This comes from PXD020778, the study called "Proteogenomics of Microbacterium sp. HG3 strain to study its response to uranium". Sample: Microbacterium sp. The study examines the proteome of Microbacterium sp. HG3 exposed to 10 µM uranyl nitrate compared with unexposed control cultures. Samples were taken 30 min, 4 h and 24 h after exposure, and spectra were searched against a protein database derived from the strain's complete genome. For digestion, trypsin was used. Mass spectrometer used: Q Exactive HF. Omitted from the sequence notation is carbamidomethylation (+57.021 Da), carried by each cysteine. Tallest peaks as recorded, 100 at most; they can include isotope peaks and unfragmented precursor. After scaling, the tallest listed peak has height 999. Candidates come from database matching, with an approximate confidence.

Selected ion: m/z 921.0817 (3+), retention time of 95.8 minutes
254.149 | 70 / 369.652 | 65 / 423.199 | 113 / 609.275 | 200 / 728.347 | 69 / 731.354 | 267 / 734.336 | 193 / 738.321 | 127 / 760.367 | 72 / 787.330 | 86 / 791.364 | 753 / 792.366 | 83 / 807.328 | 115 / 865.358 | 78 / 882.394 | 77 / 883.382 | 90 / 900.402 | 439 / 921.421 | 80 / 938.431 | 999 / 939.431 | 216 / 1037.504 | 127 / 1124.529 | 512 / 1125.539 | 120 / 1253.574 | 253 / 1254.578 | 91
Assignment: DGKGENGELPPNNWESVFGGGMWQR (prob. 90%)
Elemental formula: C120H173N35O39S
Calculated mass: 2760.2351 Da
Precursor mass error: -4.3 ppm
Matched intensity: 85%
Cleavages seen: 8 of 24
Precursor neutral mass: 2760.223 Da
Order not shown by the fragments: D1-E8, P10-W14, G20-R25
Peaks accounted for: 423.199 is int(PPNN); 609.275 is int(PPNNW); 734.336 is y6+; 738.321 is int(PPNNWE); 787.330 is b8+; 791.364 is y7+; 792.366 is y7+ M+1; 882.394 is b9-H2O+; 883.382 is b9-NH3+; 900.402 is b9+; 938.431 is y8+; 939.431 is y8+ M+1; 1037.504 is y9+; 1124.529 is y10+; 1125.539 is y10+ M+1; 1253.574 is y11+; 1254.578 is y11+ M+1